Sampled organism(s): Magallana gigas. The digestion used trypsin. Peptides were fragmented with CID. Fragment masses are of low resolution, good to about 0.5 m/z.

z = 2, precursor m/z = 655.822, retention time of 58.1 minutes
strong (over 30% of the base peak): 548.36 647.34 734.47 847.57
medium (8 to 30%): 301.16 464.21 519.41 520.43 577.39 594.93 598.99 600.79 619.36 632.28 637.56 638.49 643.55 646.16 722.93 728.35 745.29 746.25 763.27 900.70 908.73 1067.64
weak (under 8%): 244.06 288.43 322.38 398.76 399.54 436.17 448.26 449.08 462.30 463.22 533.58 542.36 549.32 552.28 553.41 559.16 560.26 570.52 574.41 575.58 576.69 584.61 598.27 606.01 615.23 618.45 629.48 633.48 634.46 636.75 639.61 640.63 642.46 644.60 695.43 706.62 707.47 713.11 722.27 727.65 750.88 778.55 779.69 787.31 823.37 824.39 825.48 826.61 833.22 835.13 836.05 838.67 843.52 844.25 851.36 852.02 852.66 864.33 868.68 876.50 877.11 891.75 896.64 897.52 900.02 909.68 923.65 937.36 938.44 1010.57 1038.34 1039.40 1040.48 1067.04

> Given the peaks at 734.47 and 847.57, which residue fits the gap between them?
The distance between the peaks is 113.10, which fits the residue mass of leucine or isoleucine (L/I), 113.08.

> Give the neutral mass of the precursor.
With 1.00728 as the proton mass, (m/z − 1.00728) × 2 = 1309.629 Da.

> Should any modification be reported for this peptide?
Nope.

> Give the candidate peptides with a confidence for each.
NEGYLSVPEFR
Confidence: 99%

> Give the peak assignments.
301.16 b3, 322.38 y2, 464.21 b4, 548.36 y4, 560.26 b5-NH3, 577.39 b5, 598.99 y10²⁺, 629.48 y5-H2O, 734.47 y6, 843.52 b8-NH3, 847.57 y7, 1010.57 y8, 1067.64 y9

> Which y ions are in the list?
y2, y4, y6, y7, y8, y9 and y10.

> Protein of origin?
EF-hand calcium-binding domain-containing protein 6 (CGI_10014601, K1PYF0), residues 897 to 907; it is shared, with other genes numbering 3.

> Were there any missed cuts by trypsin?
The peptide contains none.